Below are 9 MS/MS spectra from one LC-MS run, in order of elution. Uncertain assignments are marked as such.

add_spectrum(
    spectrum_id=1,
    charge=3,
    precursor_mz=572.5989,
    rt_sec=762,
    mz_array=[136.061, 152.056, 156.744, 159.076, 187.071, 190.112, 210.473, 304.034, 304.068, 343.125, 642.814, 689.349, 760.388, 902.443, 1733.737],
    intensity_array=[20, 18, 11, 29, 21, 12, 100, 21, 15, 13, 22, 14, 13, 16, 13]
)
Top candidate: DASSAAASASHASSPEAAK
Estimated confidence: about even, 60%
Precursor neutral mass: 1714.775 Da
What each peak is:
a2: 159.076
b2: 187.071
b4-H2O: 343.125
y14++: 642.814
y7: 689.349
y8: 760.388

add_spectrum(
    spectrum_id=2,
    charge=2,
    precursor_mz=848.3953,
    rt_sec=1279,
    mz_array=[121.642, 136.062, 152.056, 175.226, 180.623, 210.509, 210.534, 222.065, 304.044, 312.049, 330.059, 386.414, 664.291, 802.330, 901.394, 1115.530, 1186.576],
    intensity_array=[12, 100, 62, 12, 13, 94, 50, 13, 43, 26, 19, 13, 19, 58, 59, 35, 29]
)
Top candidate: TSGTYATIVGHSDDGSK
Estimated confidence: highly likely, 90%
Precursor neutral mass: 1694.776 Da
What each peak is:
b7-H2O: 664.291
y8: 802.330
y9: 901.394
y11: 1115.530
y12: 1186.576

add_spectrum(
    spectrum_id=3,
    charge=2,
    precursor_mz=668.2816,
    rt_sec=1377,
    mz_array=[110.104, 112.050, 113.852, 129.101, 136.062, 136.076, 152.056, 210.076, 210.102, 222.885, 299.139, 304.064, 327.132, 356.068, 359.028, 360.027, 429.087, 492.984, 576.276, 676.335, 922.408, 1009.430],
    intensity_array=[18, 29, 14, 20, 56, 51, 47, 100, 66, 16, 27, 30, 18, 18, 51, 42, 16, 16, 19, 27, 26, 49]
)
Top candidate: YYSMDAASASNR
Estimated confidence: highly likely, 90%
Precursor neutral mass: 1334.549 Da
What each peak is:
imm. Y: 136.076
a2: 299.139
b2: 327.132
y7: 676.335
y9: 922.408
y10: 1009.430

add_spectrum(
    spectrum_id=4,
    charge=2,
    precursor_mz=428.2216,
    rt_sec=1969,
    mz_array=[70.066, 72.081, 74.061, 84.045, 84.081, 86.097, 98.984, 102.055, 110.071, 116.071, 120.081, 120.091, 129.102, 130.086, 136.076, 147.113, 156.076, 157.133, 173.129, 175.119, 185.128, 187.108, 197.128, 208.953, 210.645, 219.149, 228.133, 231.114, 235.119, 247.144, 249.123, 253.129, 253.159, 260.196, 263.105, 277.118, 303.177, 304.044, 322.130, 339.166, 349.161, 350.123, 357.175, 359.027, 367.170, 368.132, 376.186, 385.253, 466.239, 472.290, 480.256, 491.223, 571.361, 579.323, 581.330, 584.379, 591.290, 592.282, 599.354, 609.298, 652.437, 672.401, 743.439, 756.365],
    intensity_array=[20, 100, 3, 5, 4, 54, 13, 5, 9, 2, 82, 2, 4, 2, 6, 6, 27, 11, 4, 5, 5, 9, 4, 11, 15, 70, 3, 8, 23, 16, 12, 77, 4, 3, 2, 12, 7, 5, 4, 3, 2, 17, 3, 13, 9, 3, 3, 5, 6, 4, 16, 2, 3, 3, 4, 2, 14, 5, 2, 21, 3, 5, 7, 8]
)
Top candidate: EFLYGAR
Estimated confidence: highly likely, 85%
Precursor neutral mass: 854.429 Da
What each peak is:
imm. E-H2O: 84.045
imm. L/I: 86.097
a1: 102.055
imm. F: 120.081
imm. Y: 136.076
y1: 175.119
a2: 249.123
b2: 277.118
y3: 303.177
y4: 466.239
y5: 579.323
b5-H2O: 592.282

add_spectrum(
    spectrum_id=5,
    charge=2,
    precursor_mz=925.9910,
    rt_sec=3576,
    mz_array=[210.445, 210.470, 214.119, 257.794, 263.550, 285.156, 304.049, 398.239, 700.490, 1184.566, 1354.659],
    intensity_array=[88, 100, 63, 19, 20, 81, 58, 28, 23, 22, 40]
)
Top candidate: NVAIVGIDAVQFHEPNK
Estimated confidence: highly likely, 90%
Precursor neutral mass: 1849.967 Da
What each peak is:
b2: 214.119
b3: 285.156
b4: 398.239
y10: 1184.566

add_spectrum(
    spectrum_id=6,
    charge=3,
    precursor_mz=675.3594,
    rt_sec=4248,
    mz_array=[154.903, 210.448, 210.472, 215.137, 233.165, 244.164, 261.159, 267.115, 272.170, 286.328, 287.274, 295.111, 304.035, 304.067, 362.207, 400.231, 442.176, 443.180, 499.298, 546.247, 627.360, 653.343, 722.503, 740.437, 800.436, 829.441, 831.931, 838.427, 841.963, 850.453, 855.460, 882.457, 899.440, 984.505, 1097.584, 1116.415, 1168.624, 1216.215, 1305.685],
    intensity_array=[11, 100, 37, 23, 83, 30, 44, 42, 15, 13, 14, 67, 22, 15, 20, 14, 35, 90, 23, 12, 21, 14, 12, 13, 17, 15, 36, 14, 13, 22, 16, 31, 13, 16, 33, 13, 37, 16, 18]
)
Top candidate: IFTPM[Oxidation]LHALEDLQVQPR
Estimated confidence: almost certain, 99%
Precursor neutral mass: 2023.056 Da
What each peak is:
a2: 233.165
b2: 261.159
y2: 272.170
b3: 362.207
y3: 400.231
y4: 499.298
y5: 627.360
y11++: 653.343
y6: 740.437
y14++: 831.931
b7-H2O: 838.427
y15-CH4SO++: 850.453
y7: 855.460
y15++: 882.457
y8: 984.505
y9: 1097.584
y10: 1168.624
y11: 1305.685

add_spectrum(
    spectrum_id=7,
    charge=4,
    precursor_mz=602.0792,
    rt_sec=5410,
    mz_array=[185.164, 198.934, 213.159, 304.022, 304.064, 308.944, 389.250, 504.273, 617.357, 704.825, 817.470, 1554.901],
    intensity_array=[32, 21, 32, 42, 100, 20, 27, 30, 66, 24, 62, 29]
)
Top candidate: VLVPVAHDSEEIEAVSIIDTLR
Estimated confidence: about even, 60%
Precursor neutral mass: 2404.288 Da
What each peak is:
a2: 185.164
b2: 213.159
y3: 389.250
y4: 504.273
y5: 617.357
y7: 817.470

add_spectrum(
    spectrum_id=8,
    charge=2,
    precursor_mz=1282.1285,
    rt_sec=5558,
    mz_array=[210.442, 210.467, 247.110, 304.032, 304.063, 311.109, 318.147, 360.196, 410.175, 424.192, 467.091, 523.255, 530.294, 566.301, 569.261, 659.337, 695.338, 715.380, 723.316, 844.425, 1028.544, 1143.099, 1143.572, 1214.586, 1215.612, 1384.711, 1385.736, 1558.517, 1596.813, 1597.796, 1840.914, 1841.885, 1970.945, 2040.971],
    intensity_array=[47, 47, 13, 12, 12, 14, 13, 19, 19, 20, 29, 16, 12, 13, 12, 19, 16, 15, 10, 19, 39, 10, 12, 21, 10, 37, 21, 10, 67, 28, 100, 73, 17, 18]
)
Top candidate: LYM[Oxidation]VAEPFPDGLADAIEAGQVNAR
Estimated confidence: highly likely, 90%
Precursor neutral mass: 2562.242 Da
What each peak is:
M[Oxidation]V internal: 247.110
M[Oxidation]VA internal: 318.147
y3: 360.196
YM[Oxidation]V internal: 410.175
b3: 424.192
b4: 523.255
b5-CH4SO: 530.294
b6-CH4SO: 659.337
y7: 715.380
y8: 844.425
y10: 1028.544
y11: 1143.572
y14: 1384.711
y18: 1840.914
y20: 2040.971

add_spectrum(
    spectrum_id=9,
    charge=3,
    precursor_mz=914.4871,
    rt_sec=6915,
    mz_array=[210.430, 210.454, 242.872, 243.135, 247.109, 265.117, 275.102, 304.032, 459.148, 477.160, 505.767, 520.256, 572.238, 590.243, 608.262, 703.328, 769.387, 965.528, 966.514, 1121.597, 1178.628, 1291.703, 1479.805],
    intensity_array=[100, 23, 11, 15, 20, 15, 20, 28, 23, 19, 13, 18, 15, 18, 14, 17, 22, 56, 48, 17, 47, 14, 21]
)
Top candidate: EYDSLLLLDTVTSLGGVPVHIDAWK
Estimated confidence: highly likely, 90%
Precursor neutral mass: 2740.439 Da
What each peak is:
a2: 265.117
b2-H2O: 275.102
b4-H2O: 477.160
b5-H2O: 590.243
b5: 608.262
b6-H2O: 703.328
y6: 769.387
y8: 965.528
y10: 1121.597
y11: 1178.628
y12: 1291.703
y14: 1479.805

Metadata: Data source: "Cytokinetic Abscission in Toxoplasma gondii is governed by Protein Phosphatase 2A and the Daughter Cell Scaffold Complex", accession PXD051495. Species of origin: Toxoplasma gondii. Parasite lysates immunoprecipitated with anti-Ty or anti-myc on protein A beads; iST kit (IP) or urea/trypsin in-solution digestion (input); nanoLC C18 90 min gradient, Q Exactive HF, data-dependent HCD. The digest was prepared with trypsin. Measured on Q Exactive HF.